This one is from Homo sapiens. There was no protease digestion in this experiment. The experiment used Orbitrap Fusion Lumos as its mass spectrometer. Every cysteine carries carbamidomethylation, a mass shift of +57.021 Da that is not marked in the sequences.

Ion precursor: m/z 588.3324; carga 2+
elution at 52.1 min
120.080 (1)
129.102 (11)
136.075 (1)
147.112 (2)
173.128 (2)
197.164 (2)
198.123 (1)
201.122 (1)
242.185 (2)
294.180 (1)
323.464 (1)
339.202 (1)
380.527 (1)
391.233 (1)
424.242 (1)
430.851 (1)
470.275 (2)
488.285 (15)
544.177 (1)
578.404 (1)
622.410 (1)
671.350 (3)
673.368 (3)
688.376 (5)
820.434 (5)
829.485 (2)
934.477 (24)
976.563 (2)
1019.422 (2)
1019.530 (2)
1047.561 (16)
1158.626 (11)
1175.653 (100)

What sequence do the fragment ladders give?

The precursor m/z of 588.3324 at charge 2+ translates to a neutral mass of 1174.650 Da.

y series, reading in from the C-terminus, initial value water plus a proton (19.018):
y1 147.112: +128.094 = K
y2 294.180: +147.068 = F
y3 391.233: +97.053 = P
y4 488.285: +97.052 = P
y6 673.368: +185.083 = perhaps A + N, or G + Q (order unknown)
y7 820.434: +147.066 = F
y8 934.477: +114.043 = N
y9 1047.561: +113.084 = L/I
Subtract the last y ion from the whole peptide (MH+): 128.10 = K

b ions, from the N-terminus, starting at a proton (1.007):
b2 242.185: +241.178 = perhaps K + L/I (order unknown)
b 688.376: +446.191 = a gap that this step does not resolve

Reading, N- to C-terminus: KLNF[gap 185.083]PPFK (unresolved stretches are given as masses). Each L may be isoleucine.

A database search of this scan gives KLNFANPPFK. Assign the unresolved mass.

185.083: AN, 185.080 by calculation
Peptide mass: 1174.650 Da (calculated).

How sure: 99%
Ions assigned:
mz,ion
1175.653,precursor
934.477,y(8)
1047.561,y(9)
488.285,y(4)
129.102,y(1)-H2O
820.434,y(7)
688.376,b(6)
673.368,y(6)
671.350,b(6)-NH3
470.275,y(4)-H2O
147.112,y(1)
242.185,b(2)
391.233,y(3)
120.080,immonium F
294.180,y(2)
339.202,b(3)-NH3